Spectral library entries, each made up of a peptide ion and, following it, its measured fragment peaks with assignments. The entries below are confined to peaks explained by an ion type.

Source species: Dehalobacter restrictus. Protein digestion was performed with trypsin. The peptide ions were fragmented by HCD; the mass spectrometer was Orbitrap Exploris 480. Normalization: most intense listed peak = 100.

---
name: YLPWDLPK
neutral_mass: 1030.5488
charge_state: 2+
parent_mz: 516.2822
mz: [136.076,249.160,399.166,755.408,378.208,244.166,512.250,658.356,147.113,357.250,129.102,472.277,226.155,277.155,130.086,159.091]
intensity: [100,72,62,55,37,31,28,23,13,12,11,11,8,8,6,5]
ann: ["Imm-Y","a2","int. PWD","y6","y6²⁺","y2","int. LPWD","y5","y1","y3","y1-H2O","y4","y2-H2O","b2","y1-NH3","Imm-W"]
Reliability: confident